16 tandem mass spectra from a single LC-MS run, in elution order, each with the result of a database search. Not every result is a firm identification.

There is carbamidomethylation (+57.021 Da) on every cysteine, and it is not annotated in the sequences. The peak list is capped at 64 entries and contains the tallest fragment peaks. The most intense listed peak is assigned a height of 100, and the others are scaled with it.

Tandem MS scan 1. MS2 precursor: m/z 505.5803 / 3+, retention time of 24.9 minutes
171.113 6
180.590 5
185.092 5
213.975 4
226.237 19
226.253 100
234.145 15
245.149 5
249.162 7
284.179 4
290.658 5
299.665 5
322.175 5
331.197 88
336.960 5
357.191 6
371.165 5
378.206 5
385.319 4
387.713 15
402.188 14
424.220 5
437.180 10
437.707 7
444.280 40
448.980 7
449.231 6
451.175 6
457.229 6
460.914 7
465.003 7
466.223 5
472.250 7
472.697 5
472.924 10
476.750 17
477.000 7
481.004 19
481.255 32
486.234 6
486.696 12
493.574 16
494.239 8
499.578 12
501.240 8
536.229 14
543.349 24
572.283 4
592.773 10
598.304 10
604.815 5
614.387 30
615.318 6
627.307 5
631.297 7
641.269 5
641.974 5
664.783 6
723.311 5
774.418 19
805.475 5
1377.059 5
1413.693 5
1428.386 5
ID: KKS[+79.9663]ESTCAVLPSK (moderate) or KKSES[+79.9663]TCAVLPSK (very weak)
Same sequence; the site is what is uncertain.
Annotated peaks (best match): 171.113 int(AV), 185.092 int(PS), 234.145 y2, 322.175 b6-H3PO4^2, 331.197 y3, 371.165 b6^2, 387.713 y7^2, 402.188 b7-H3PO4^2, 437.707 b8-H3PO4^2, 444.280 y4, 451.175 b7^2, 472.924 prec-H3PO4^3, 486.696 b8^2, 499.578 prec-H2O^3, 536.229 b9^2, 543.349 y5, 592.773 b10^2, 614.387 y6, 723.311 b6-H2O, 774.418 y7

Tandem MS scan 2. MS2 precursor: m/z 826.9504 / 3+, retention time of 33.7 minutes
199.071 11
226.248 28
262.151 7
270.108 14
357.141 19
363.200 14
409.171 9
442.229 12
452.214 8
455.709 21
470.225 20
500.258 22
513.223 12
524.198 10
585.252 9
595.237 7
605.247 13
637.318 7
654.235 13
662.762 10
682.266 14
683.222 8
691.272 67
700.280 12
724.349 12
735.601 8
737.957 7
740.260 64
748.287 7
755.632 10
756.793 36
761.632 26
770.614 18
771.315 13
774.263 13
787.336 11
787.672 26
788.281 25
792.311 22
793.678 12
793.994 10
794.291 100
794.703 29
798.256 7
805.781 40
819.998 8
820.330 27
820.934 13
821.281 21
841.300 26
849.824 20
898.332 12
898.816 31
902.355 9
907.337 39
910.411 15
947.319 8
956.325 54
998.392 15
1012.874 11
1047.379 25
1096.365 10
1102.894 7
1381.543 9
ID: ASES[+79.9663]LDDAMGDS[+79.9663]DDGESHHTSR (strong)
Annotated peaks: 262.151 y2, 270.108 b3-H2O, 357.141 b4-H3PO4, 363.200 y3, 455.709 y8^2, 470.225 b5-H3PO4, 500.258 y4, 513.223 y9^2, 585.252 b6-H3PO4, 605.247 y11-H3PO4^2, 637.318 y5, 654.235 y11^2, 662.762 y12-H3PO4^2, 683.222 b6, 691.272 y13-H3PO4^2, 700.280 b7-H3PO4, 724.349 y6, 740.260 y13^2, 756.793 y14-H3PO4^2, 771.315 b8-H3PO4, 774.263 y20^3, 792.311 y15-H3PO4^2, 794.291 prec-H3PO4^3, 798.256 b7, 805.781 y14^2, 821.281 prec-NH3^3, 841.300 y15^2, 849.824 y16-H3PO4^2, 898.816 y16^2, 902.355 b9-H3PO4, 907.337 y17-H3PO4^2, 910.411 y8, 947.319 y17-H2O^2, 956.325 y17^2, 1012.874 y18^2, 1047.379 y19-H3PO4^2, 1096.365 y19^2, 1381.543 y13-H3PO4

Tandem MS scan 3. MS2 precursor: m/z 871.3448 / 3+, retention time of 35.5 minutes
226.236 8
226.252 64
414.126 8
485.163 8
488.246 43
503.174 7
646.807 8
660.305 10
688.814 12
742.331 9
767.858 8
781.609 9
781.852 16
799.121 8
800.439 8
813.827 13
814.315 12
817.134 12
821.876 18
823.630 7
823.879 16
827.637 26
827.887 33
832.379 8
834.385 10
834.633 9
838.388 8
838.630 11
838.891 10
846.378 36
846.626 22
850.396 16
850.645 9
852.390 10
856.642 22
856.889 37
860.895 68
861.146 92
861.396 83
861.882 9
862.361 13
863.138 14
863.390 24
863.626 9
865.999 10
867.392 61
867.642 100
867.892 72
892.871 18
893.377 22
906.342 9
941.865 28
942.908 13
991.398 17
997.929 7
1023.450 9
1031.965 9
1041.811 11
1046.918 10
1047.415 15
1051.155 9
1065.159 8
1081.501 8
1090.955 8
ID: DDNSAQVADDESLGGQTSHS[+79.9663]DNNR (very weak) or DDNSAQVADDESLGGQTS[+79.9663]HSDNNR (very weak) or DDNSAQVADDES[+79.9663]LGGQTSHSDNNR (very weak) or DDNSAQVADDESLGGQT[+79.9663]SHSDNNR (very weak)
Same sequence; the site is what is uncertain.
Annotated peaks (best match): 414.126 b4-H2O, 485.163 b5-H2O, 503.174 b5, 742.331 y14-H3PO4^2, 892.871 y17-H3PO4^2, 893.377 y17-H3PO4^2 13C, 906.342 y16^2, 941.865 y17^2, 991.398 y18^2, 1046.918 y19-NH3^2, 1047.415 y19-NH3^2 13C, 1090.955 y20^2

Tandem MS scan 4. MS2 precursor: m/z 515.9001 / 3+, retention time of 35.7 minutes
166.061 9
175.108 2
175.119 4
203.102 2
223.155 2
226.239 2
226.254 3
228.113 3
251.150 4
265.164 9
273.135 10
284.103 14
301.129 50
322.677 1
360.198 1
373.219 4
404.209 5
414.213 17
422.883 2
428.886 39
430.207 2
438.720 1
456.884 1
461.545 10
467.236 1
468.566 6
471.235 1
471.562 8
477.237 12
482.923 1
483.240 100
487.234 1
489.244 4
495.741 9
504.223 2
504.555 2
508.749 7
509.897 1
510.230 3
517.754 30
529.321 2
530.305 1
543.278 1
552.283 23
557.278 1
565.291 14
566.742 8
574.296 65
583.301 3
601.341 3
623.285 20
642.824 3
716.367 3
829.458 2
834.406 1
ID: YHLGTS[+79.9663]YDRPTR (strong)
Annotated peaks: 175.119 y1, 223.155 int(HL-CO), 251.150 int(HL), 265.164 y4^2, 273.135 a2, 301.129 b2, 322.677 y5^2, 373.219 y3, 404.209 y6^2, 414.213 b3, 438.720 y7-H3PO4^2, 461.545 y11^3, 471.235 b4, 483.240 prec-H3PO4^3, 489.244 y8-H3PO4^2, 509.897 prec-H2O^3, 517.754 y9-H3PO4^2, 529.321 y4, 566.742 y9^2, 574.296 y10-H3PO4^2, 623.285 y10^2, 642.824 y11-H3PO4^2

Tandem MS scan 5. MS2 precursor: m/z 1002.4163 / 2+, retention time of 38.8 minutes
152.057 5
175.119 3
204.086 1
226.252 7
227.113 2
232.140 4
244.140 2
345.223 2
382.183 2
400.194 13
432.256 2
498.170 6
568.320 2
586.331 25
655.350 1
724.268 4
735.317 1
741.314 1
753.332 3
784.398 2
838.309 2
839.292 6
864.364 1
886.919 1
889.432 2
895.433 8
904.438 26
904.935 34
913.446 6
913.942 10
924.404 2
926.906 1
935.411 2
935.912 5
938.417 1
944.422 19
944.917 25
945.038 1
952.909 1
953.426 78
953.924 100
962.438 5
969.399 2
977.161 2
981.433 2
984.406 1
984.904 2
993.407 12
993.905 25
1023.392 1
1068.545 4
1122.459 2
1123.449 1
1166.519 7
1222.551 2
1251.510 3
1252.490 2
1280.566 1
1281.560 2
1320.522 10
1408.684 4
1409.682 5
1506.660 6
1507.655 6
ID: SRSS[+79.9663]PENGQVES[+79.9663]PGSIGR (strong) or SRS[+79.9663]SPENGQVES[+79.9663]PGSIGR (very weak)
Same sequence; the site is what is uncertain.
Annotated peaks (best match): 175.119 y1, 227.113 b2-NH3, 232.140 y2, 244.140 b2, 345.223 y3, 400.194 b4-H3PO4, 432.256 y4, 498.170 b4, 568.320 y6-H2O, 586.331 y6, 655.350 y7-H3PO4, 724.268 b6, 735.317 y7-H2O, 753.332 y7, 784.398 y8-H3PO4, 838.309 b7, 864.364 y8-H2O, 953.426 prec-H3PO4^2, 953.924 prec-H3PO4^2 13C, 981.433 y9, 993.407 prec-H2O^2, 993.905 prec-NH3^2, 1023.392 b9, 1068.545 y11-H3PO4, 1122.459 b10, 1166.519 y11, 1251.510 b11, 1280.566 y12, 1281.560 y12 13C, 1320.522 b12-H3PO4, 1408.684 y14-H3PO4, 1409.682 y14-H3PO4 13C, 1506.660 y14, 1507.655 y14 13C

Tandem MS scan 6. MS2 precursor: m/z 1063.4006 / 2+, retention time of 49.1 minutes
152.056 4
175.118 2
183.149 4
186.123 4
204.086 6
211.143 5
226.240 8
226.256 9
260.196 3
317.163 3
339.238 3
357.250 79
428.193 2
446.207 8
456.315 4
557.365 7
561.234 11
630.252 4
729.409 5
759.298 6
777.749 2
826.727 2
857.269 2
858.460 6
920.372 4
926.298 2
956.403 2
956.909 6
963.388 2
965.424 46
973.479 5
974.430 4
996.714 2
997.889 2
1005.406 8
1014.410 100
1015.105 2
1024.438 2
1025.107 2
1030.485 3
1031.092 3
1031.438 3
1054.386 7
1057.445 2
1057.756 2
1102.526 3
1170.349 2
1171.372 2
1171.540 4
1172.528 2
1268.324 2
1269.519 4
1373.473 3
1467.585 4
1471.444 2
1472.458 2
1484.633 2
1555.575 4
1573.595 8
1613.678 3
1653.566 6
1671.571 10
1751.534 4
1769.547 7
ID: MGKEDS[+79.9663]ES[+79.9663]EDEGDTVPLK (very strong)
Annotated peaks: 183.149 int(PL-CO), 186.123 int(GK), 211.143 int(PL), 260.196 y2, 317.163 b3, 339.238 y3-H2O, 357.250 y3, 428.193 b4-H2O, 446.207 b4, 456.315 y4, 557.365 y5, 561.234 b5, 630.252 b6-H3PO4, 729.409 y7, 759.298 b7-H3PO4, 826.727 b14-H2O^2, 857.269 b7, 858.460 y8, 920.372 y16-H3PO4^2, 926.298 b8-H3PO4, 973.479 y9, 997.889 y17^2, 1014.410 prec-H3PO4^2, 1054.386 prec-H2O^2, 1102.526 y10, 1170.349 b10-H3PO4, 1171.540 y11-H3PO4, 1268.324 b10, 1269.519 y11, 1467.585 y13-H3PO4, 1471.444 b13-H3PO4, 1472.458 b13-H3PO4 13C, 1671.571 b15-H3PO4, 1751.534 b15-H2O, 1769.547 b15

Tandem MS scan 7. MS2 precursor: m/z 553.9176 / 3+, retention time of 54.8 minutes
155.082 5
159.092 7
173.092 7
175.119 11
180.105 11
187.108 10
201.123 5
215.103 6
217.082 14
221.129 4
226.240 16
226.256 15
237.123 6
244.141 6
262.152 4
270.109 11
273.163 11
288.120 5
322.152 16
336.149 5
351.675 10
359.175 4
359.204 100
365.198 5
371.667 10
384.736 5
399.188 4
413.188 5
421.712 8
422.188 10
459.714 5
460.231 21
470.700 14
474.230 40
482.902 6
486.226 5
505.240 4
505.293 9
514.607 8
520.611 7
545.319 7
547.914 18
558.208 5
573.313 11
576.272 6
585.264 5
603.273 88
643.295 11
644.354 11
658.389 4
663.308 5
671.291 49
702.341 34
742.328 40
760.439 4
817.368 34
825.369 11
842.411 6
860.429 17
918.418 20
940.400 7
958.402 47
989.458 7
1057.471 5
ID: RSS[+79.9663]FIATDVEDPSR (moderate) or RS[+79.9663]SFIATDVEDPSR (very weak)
Same sequence; the site is what is uncertain.
Annotated peaks (best match): 155.082 int(AT-H2O), 173.092 int(AT), 175.119 y1, 180.105 y3^2, 187.108 int(DV-CO), 215.103 int(DV), 217.082 int(TD), 244.141 b2, 262.152 y2, 270.109 int(ATD-H2O), 288.120 int(ATD), 336.149 b5^2, 351.675 y6^2, 359.204 y3, 371.667 b6^2, 413.188 b7-H2O^2, 422.188 b7^2, 459.714 y8^2, 460.231 b4-H3PO4, 470.700 b8-H2O^2, 474.230 y4, 486.226 y9-H2O^2, 547.914 prec-H2O^3, 558.208 b4, 573.313 b5-H3PO4, 585.264 y5-H2O, 603.273 y5, 643.295 a5, 644.354 b6-H3PO4, 671.291 b5, 702.341 y6, 742.328 b6, 817.368 y7, 825.369 b7-H2O, 860.429 b8-H3PO4, 918.418 y8, 940.400 b8-H2O, 958.402 b8, 989.458 y9, 1057.471 b9

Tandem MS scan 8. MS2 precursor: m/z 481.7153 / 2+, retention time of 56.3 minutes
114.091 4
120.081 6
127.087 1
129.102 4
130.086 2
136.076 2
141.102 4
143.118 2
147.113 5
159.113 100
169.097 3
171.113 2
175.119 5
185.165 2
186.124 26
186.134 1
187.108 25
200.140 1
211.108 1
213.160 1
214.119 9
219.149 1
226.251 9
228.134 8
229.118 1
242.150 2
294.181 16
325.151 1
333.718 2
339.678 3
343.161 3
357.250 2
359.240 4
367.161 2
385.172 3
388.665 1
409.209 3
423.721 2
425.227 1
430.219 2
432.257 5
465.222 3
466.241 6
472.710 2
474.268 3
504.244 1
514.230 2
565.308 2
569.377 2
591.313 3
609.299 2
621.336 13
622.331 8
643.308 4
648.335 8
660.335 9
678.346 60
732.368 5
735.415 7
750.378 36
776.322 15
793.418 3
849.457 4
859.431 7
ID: SVSS[+79.9663]LDFK (moderate) or SVS[+79.9663]SLDFK (very weak)
Same sequence; the site is what is uncertain.
Annotated peaks (best match): 120.081 immonium F, 129.102 y1-H2O, 130.086 y1-NH3, 147.113 y1, 159.113 a2, 169.097 b2-H2O, 187.108 b2, 229.118 int(LD), 294.181 y2, 339.678 y6-H3PO4^2, 343.161 b4-H3PO4, 388.665 y6^2, 409.209 y3, 472.710 prec-H2O^2, 591.313 y5-H3PO4, 678.346 y6-H3PO4, 776.322 y6
Another precursor seems to contribute: NVEFDALR (2+), giving 175.119 y1, 214.119 b2, 359.240 y3, 474.268 y4, 621.336 y5, 750.378 y6

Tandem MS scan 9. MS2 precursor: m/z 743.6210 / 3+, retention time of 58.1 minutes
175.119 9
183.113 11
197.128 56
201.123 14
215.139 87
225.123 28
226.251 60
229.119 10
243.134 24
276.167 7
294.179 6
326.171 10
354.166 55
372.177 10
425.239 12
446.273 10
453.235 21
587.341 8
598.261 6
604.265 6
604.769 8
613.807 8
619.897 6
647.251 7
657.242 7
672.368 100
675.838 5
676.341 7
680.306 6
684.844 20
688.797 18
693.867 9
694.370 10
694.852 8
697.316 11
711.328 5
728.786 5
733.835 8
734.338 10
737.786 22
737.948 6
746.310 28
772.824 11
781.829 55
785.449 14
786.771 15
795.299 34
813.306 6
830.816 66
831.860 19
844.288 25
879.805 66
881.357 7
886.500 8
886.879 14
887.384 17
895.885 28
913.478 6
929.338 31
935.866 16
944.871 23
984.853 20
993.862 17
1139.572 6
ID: EIEVADY[+79.9663]ESS[+79.9663]DEDRHFK (very weak) or EIEVADY[+79.9663]ES[+79.9663]SDEDRHFK (very weak) or EIEVADYES[+79.9663]S[+79.9663]DEDRHFK (very weak)
Same sequence; the site is what is uncertain.
Annotated peaks (best match): 201.123 int(EV-CO), 215.139 a2, 225.123 b2-H2O, 229.119 int(EV), 243.134 b2, 294.179 y2, 354.166 b3-H2O, 372.177 b3, 453.235 b4-H2O, 587.341 y4, 619.897 y14^3, 737.786 y11-H3PO4^2, 737.948 prec-NH3^3, 786.771 y11^2, 795.299 y12-H3PO4^2, 830.816 y13-H3PO4^2, 844.288 y12^2, 879.805 y13^2, 929.338 y14^2, 944.871 y15-H3PO4^2, 984.853 y15-H2O^2, 993.862 y15^2

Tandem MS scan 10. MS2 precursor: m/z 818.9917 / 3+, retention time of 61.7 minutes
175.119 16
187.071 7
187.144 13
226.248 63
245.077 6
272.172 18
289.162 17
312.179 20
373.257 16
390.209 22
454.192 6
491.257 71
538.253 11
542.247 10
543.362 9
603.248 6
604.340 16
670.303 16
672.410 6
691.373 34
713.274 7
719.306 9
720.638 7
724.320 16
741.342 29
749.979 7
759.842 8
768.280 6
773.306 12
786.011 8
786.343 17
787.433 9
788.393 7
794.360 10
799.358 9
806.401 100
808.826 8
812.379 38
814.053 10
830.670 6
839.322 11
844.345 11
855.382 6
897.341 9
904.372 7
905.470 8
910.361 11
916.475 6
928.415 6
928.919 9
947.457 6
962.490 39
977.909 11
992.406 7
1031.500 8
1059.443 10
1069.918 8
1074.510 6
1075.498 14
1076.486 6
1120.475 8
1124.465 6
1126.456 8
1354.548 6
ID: ITES[+79.9663]EQAAGDS[+79.9663]DEGVDSITTGGR (moderate) or IT[+79.9663]ESEQAAGDS[+79.9663]DEGVDSITTGGR (very weak)
Same sequence; the site is what is uncertain.
Annotated peaks (best match): 175.119 y1, 187.071 int(EG), 187.144 a2, 245.077 int(DE), 289.162 y3, 390.209 y4, 491.257 y5, 542.247 b5-H3PO4, 604.340 y6, 670.303 b6-H3PO4, 691.373 y7, 724.320 y15-H3PO4^2, 741.342 b7-H3PO4, 759.842 y16-H3PO4^2, 768.280 b6, 773.306 y15^2, 788.393 y8-H2O, 806.401 y8, 808.826 y16^2, 812.379 b8-H3PO4, 839.322 b7, 844.345 y17^2, 905.470 y9, 910.361 b8, 962.490 y10, 1074.510 y11-NH3

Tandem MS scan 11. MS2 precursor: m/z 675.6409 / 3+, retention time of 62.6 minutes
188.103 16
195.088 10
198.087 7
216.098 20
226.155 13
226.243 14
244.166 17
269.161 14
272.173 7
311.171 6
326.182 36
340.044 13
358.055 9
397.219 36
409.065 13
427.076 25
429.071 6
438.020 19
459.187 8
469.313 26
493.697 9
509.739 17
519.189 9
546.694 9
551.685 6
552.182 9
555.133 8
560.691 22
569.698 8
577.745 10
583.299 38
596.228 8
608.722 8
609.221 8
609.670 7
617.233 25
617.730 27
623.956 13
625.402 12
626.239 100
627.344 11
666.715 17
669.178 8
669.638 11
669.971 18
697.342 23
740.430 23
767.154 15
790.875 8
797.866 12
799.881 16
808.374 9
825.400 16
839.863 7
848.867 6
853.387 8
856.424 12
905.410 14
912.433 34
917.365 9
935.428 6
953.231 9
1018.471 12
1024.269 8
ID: NTIESESES[+79.9663]DIDGVPKPK (weak) or NTIESES[+79.9663]ESDIDGVPKPK (very weak) or NTIES[+79.9663]ESESDIDGVPKPK (very weak)
Same sequence; the site is what is uncertain.
Annotated peaks (best match): 188.103 a2, 198.087 b2-H2O, 216.098 b2, 226.155 y2-H2O, 244.166 y2, 311.171 b3-H2O, 469.313 y4, 625.402 y6, 669.638 prec-H2O^3, 669.971 prec-NH3^3, 740.430 y7, 799.881 y15-H3PO4^2, 839.863 y15-H2O^2, 848.867 y15^2, 856.424 y16-H3PO4^2, 905.410 y16^2

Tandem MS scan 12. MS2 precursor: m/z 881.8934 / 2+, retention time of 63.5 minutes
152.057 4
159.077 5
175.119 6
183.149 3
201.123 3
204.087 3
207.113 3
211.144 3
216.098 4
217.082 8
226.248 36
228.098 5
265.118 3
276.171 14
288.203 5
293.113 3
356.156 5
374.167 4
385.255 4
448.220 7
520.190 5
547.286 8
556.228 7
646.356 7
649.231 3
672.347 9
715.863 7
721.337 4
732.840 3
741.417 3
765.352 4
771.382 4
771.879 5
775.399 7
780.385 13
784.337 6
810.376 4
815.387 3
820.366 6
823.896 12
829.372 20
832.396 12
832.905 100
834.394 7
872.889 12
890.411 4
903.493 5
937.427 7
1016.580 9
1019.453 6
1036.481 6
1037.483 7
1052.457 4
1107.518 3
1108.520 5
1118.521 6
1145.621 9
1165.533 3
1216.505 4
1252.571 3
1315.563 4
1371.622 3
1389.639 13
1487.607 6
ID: FKGDVVEKIES[+79.9663]ESES (very strong)
Annotated peaks: 217.082 y2-H2O, 276.171 b2, 448.220 b4, 520.190 y5-H3PO4, 547.286 b5, 646.356 b6, 649.231 y6-H3PO4, 672.347 b12-H3PO4^2, 715.863 b13-H3PO4^2, 721.337 b12^2, 775.399 b7, 780.385 b14-H3PO4^2, 820.366 b14-H2O^2, 829.372 b14^2, 832.905 prec-H3PO4^2, 872.889 prec-H2O^2, 890.411 y8-H3PO4, 903.493 b8, 1016.580 b9, 1019.453 y9-H3PO4, 1118.521 y10-H3PO4, 1145.621 b10, 1216.505 y10, 1315.563 y11, 1389.639 y13-H3PO4, 1487.607 y13

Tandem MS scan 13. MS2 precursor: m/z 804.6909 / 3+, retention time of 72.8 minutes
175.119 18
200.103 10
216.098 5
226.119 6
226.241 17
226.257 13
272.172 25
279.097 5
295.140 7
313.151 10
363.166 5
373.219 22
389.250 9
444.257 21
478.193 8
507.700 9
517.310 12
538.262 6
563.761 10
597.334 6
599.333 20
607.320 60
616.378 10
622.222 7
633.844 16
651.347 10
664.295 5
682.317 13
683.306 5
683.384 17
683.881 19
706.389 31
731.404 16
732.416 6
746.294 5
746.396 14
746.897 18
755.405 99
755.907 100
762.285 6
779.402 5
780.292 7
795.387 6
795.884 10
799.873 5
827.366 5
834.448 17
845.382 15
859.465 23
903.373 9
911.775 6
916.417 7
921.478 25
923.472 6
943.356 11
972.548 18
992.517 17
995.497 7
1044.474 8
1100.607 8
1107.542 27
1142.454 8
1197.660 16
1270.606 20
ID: T[+79.9663]QSPQSAYAQYDASQVYATPR (weak) or TQS[+79.9663]PQSAYAQYDASQVYATPR (weak)
Same sequence; the site is what is uncertain.
Annotated peaks (best match): 175.119 y1, 272.172 y2, 295.140 int(QSP-H2O), 313.151 int(QSP), 363.166 int(YAQ), 373.219 y3, 444.257 y4, 478.193 int(AQYD), 607.320 y5, 622.222 b5, 682.317 b7-H3PO4, 706.389 y6, 762.285 b7-H2O, 780.292 b7, 834.448 y7, 845.382 b8-H3PO4, 916.417 b9-H3PO4, 921.478 y8, 943.356 b8, 992.517 y9, 1044.474 b10-H3PO4, 1107.542 y10, 1142.454 b10, 1270.606 y11

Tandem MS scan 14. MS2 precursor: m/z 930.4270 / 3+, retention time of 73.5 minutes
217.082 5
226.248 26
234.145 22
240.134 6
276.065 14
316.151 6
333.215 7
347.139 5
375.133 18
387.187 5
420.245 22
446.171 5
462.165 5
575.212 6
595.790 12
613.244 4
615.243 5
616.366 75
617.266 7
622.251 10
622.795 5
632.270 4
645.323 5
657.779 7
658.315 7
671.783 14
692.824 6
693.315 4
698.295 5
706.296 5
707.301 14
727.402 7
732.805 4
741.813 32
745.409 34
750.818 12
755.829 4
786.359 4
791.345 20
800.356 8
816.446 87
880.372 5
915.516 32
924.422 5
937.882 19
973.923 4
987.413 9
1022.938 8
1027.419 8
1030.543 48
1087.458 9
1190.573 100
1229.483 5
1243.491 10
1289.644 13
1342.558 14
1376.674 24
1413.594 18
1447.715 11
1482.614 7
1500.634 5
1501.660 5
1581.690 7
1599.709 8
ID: IASEM[+15.9949]S[+79.9663]PSKSEVASVCDVAEPVSVSK (moderate) or IAS[+79.9663]EM[+15.9949]SPSKSEVASVCDVAEPVSVSK (very weak) or IASEM[+15.9949]SPS[+79.9663]KSEVASVCDVAEPVSVSK (very weak)
Same sequence; the site is what is uncertain.
Annotated peaks (best match): 217.082 int(SE), 234.145 y2, 276.065 int(CD), 316.151 int(SEV), 333.215 y3, 347.139 int(SVC), 375.133 int(VCD), 387.187 int(SEVA), 420.245 y4, 446.171 int(CDVA), 462.165 int(SVCD), 595.790 y11^2, 613.244 b11-H2O^2, 616.366 y6, 617.266 b6-H3PO4, 622.251 b11^2, 622.795 b12-H3PO4^2, 645.323 y12^2, 658.315 b13-H3PO4^2, 671.783 b12^2, 698.295 b13-H2O^2, 707.301 b13^2, 727.402 y7-H2O, 741.813 b14-H2O^2, 745.409 y7, 750.818 b14^2, 791.345 b15-H2O^2, 800.356 b15^2, 816.446 y8, 880.372 b16^2, 915.516 y9, 924.422 prec-H2O^3, 937.882 b17^2, 987.413 b18^2, 1022.938 b19^2, 1027.419 b9, 1030.543 y10, 1087.458 b20^2, 1190.573 y11, 1243.491 b11, 1289.644 y12, 1342.558 b12, 1376.674 y13, 1413.594 b13, 1447.715 y14, 1482.614 b14-H2O, 1500.634 b14, 1581.690 b15-H2O, 1599.709 b15

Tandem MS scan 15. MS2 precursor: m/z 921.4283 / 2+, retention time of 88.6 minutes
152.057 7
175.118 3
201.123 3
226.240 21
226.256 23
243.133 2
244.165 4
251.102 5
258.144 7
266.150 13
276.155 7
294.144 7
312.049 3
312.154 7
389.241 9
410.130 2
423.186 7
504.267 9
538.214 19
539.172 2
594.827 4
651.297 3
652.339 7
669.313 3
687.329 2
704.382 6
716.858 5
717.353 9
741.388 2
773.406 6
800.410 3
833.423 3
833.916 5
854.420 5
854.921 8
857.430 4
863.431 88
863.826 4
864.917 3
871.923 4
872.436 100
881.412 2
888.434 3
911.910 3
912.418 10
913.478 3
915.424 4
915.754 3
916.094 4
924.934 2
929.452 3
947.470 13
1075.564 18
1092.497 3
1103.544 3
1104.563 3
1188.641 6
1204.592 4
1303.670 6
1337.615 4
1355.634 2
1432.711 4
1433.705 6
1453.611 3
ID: [+42.0106]-S[+79.9663]SLEDIKNETVDLEK (weak) or [+42.0106]-SS[+79.9663]LEDIKNETVDLEK (weak)
Same sequence; the site is what is uncertain.
Annotated peaks (best match): 201.123 int(SL), 243.133 int(LE), 258.144 y2-H2O, 276.155 y2, 312.154 b3-H3PO4, 389.241 y3, 410.130 b3, 504.267 y4, 539.172 b4, 594.827 y10^2, 652.339 y11^2, 669.313 b6-H3PO4, 704.382 y6, 716.858 y12^2, 773.406 y13^2, 833.423 y7, 872.436 prec-H3PO4^2, 912.418 prec-H2O^2, 929.452 y8-H2O, 947.470 y8, 1075.564 y9, 1188.641 y10, 1303.670 y11, 1355.634 b12-H3PO4, 1432.711 y12, 1433.705 y12 13C, 1453.611 b12

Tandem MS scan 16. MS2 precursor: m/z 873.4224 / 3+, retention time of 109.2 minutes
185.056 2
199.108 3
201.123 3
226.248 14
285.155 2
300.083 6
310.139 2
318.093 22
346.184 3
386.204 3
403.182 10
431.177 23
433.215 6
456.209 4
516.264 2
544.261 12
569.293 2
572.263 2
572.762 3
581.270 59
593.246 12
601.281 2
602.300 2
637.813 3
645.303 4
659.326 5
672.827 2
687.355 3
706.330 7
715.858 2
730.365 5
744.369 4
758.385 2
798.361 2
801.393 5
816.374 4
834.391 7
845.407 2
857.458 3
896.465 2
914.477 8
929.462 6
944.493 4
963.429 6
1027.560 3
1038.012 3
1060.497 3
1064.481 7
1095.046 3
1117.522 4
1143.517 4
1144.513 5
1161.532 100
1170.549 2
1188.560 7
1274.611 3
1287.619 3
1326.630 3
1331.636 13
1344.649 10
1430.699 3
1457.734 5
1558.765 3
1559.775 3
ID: DSDIIGSQIMGAVGIPTEQLCSGNR (very strong)
Annotated peaks: 185.056 b2-H2O, 199.108 int(PT), 285.155 int(GAVG), 300.083 b3-H2O, 318.093 b3, 346.184 y3, 386.204 int(IGSQ), 403.182 a4, 431.177 b4, 433.215 y4, 456.209 int(PTEQ), 516.264 a5, 544.261 b5, 569.293 int(PTEQL), 572.263 y10-H2O^2, 572.762 y10-NH3^2, 581.270 y10^2, 593.246 y5, 601.281 b6, 637.813 y11^2, 706.330 y6, 715.858 y13^2, 798.361 b8-H2O, 816.374 b8, 834.391 y7, 845.407 y16^2, 929.462 b9, 963.429 y8, 1038.012 y20^2, 1060.497 b10, 1064.481 y9, 1117.522 b11, 1143.517 y10-H2O, 1144.513 y10-NH3, 1161.532 y10, 1170.549 b12-H2O, 1188.560 b12, 1274.611 y11, 1287.619 b13, 1326.630 b14-H2O, 1331.636 y12, 1344.649 b14, 1430.699 y13, 1457.734 b15, 1558.765 y15, 1559.775 y15 13C

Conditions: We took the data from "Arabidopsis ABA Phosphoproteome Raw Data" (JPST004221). The sample was taken from Arabidopsis thaliana. Recorded for this sample: strain: Col-0; genotype: wild type; material: root; treatment: abscisic acid (ABA); dose: 50 µM; time: 0 min; extract: phosphopeptide enrichment (HAMMOC). Digestion: trypsin. The instrument was Q Exactive, and the fragmentation method was HCD.